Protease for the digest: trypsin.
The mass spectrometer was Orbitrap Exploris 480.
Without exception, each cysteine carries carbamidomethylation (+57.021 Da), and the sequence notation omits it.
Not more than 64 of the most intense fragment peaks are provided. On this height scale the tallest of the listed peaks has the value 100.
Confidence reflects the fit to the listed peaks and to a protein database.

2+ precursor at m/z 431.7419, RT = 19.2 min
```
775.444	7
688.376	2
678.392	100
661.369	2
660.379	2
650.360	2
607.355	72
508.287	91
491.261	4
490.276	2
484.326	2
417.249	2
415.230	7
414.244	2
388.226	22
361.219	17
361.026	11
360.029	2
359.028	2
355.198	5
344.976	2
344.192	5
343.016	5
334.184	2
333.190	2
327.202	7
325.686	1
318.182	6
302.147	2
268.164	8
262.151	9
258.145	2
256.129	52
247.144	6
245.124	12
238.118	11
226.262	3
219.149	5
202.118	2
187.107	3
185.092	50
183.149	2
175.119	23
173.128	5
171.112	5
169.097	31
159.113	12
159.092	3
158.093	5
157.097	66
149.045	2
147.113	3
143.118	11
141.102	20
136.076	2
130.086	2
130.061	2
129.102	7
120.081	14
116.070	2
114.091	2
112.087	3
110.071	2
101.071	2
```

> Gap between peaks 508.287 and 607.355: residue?
The difference is 99.068, which corresponds to valine (V), residue mass 99.068.

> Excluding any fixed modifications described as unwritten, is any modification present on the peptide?
No, nothing to report.

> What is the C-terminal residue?
Arginine [R].

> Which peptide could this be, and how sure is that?
1. SPAVFVSR	0.99

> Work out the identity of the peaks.
imm(R-NH3) at 112.087 | imm(F) at 120.081 | internal PA-CO at 141.102 | internal AV-CO at 143.118 | a2 at 157.097 | y1-NH3 at 158.093 | internal VS-CO at 159.113 | internal PA at 169.097 | internal AV at 171.112 | y1 at 175.119 | b2 at 185.092 | internal VS at 187.107 | internal VF-CO at 219.149 | b3-H2O at 238.118 | y2-NH3 at 245.124 | internal VF at 247.144 | b3 at 256.129 | y2 at 262.151 | internal PAV at 268.164 | internal AVF at 318.182 | a4 at 327.202 | y3-NH3 at 344.192 | b4 at 355.198 | y3 at 361.219 | y7 2+ at 388.226 | internal PAVF at 415.230 | internal AVFV at 417.249 | y4-H2O at 490.276 | y4-NH3 at 491.261 | y4 at 508.287 | y5 at 607.355 | y6-H2O at 660.379 | y6-NH3 at 661.369 | y6 at 678.392 | y7 at 775.444